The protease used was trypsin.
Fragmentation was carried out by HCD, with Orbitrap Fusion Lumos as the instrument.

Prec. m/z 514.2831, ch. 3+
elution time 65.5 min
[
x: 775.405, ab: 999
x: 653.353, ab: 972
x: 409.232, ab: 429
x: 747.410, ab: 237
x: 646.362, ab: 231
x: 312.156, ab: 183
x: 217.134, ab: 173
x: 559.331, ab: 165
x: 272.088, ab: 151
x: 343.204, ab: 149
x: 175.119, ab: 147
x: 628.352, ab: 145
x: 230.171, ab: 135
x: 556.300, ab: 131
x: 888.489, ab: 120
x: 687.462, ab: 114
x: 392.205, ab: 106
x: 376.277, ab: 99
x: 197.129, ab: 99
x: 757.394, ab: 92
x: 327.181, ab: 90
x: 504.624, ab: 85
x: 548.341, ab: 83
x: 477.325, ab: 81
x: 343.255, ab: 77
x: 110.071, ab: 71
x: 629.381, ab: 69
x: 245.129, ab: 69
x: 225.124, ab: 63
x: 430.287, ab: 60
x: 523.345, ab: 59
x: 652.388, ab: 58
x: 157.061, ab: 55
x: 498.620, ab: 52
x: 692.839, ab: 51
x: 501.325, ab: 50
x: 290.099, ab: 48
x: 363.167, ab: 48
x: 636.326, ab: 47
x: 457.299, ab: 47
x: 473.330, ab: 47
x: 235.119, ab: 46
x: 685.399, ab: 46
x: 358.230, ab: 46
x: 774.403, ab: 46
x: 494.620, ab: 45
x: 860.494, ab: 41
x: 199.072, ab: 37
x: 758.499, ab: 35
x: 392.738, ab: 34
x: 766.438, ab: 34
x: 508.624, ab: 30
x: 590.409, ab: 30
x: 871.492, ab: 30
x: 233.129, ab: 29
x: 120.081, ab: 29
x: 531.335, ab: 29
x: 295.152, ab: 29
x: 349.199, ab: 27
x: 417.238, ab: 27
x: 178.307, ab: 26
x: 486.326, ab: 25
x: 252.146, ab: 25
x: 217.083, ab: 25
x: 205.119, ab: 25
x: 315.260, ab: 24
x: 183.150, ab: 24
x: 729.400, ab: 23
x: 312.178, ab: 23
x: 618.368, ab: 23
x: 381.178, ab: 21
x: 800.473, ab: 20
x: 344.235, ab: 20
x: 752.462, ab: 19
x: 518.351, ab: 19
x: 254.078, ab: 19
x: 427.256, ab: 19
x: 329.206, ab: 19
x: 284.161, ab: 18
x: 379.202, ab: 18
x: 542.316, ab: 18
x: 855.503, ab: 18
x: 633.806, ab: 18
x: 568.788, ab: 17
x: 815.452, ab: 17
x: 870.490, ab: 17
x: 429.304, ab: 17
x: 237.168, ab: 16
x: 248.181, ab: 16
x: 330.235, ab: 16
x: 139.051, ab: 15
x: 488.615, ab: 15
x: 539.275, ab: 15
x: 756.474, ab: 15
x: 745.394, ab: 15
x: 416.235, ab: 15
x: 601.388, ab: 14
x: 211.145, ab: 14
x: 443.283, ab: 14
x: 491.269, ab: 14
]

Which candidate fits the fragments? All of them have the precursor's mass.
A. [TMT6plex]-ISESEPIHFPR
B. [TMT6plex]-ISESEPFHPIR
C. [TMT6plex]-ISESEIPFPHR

C, namely [TMT6plex]-ISESEIPFPHR. The b and y ions that match come to 8 for A, 7 for B and 14 for C.

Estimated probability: 0.99
Ions assigned:
110.071 → Imm-H
120.081 → Imm-F
175.119 → y1
183.150 → internal IP-CO
199.072 → internal SE-H2O
205.119 → y3²⁺
211.145 → internal IP
217.083 → internal SE
217.134 → internal PF-CO
230.171 → intact tag
235.119 → internal PH
245.129 → internal PF
295.152 → y2-NH3
312.178 → y2
315.260 → a1
327.181 → y5²⁺
343.255 → b1
392.205 → y3-NH3
409.232 → y3
430.287 → b2
531.335 → a3
539.275 → y4-NH3
556.300 → y4
559.331 → b3
618.368 → a4
628.352 → b4-H2O
636.326 → y5-NH3
646.362 → b4
653.353 → y5
747.410 → a5
757.394 → b5-H2O
766.438 → y6
775.405 → b5
860.494 → a6
888.489 → b6